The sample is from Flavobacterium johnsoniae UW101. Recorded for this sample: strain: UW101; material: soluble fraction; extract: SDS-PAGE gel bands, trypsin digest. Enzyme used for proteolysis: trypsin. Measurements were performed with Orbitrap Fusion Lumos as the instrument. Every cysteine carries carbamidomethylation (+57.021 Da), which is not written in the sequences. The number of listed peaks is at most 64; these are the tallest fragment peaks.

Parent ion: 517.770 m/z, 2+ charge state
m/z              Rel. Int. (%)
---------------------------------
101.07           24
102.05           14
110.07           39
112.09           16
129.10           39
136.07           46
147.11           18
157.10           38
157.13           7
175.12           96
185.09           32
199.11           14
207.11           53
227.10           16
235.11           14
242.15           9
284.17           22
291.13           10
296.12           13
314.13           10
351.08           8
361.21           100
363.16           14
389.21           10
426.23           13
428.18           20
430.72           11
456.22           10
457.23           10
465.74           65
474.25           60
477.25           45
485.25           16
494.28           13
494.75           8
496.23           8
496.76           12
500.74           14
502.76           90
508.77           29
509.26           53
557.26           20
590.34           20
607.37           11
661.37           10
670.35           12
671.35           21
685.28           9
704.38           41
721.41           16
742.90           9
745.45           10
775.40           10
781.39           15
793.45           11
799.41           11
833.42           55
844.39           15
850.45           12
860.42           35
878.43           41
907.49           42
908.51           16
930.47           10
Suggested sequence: SPENIYRR
Confidence: confident, 99%
Runners-up: nothing close
Mods: none | Molecular formula: C44H71N15O14 | Theoretical neutral mass: 1033.5305 Da | Explained intensity: 55% | Bonds covered: 6 of 7 | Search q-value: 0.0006 | Measured neutral mass: 1033.525 Da | Stretches of unproven order: Y6-R7
Peak assignments: 175.12: y1, 494.28: y3, 607.37: y4, 721.41: y5, 361.21: y5++, 850.45: y6, 474.25: y7++, 185.09: b2, 314.13: b3, 428.18: b4, 860.42: b7, 477.25: y3-NH3, 590.34: y4-NH3, 704.38: y5-NH3, 833.42: y6-NH3, 930.47: y7-NH3, 465.74: y7-NH3++, 296.12: b3-H2O, 157.10: a2, 508.77: p-H2O++, 509.26: p-NH3++, 199.11: internal PE-CO, 227.10: internal PE, 102.05: Imm-E, 112.09: Imm-R-NH3, 136.07: Imm-Y
Probable co-eluting peptide: AYQLTGDHK [z=2] - 147.11: y1, 235.11: b2, 284.17: y2, 363.16: b3, 456.22: y4, 557.26: y5, 670.35: y6